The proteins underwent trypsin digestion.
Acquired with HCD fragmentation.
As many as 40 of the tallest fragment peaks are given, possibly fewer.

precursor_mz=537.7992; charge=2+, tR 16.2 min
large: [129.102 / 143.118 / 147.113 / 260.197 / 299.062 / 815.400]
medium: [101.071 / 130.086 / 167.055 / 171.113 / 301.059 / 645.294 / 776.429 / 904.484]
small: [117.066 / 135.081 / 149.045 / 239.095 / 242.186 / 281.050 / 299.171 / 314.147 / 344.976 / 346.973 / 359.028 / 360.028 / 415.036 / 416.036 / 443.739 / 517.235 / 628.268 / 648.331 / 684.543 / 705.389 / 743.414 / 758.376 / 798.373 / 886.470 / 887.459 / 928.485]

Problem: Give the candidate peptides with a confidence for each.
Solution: {"GLQASRSDIK": "99%"}

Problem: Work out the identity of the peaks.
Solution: 147.113 y(1) +K; 260.197 y(2) +I; 705.389 y(6); 776.429 y(7) +A; 904.484 y(8) +Q; 171.113 b(2) +GL; 299.171 b(3) +Q; 815.400 b(8); 928.485 b(9) +I; 129.102 y(1)-H2O; 130.086 y(1)-NH3; 242.186 y(2)-H2O; 886.470 y(8)-H2O; 887.459 y(8)-NH3; 443.739 y(8)-H2O^2+; 798.373 b(8)-NH3; 143.118 a(2); 101.071 immonium Q

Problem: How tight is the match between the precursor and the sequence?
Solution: The m/z should be 537.7987 in theory, so the error is +0.9 ppm.

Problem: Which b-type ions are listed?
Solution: b2, b3, b8 and b9.

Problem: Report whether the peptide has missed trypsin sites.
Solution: 1 skipped, after R6.

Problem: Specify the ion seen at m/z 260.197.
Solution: m/z 260.197 is assigned as y(2), that is, the last 2 residues (IK), charge 1+.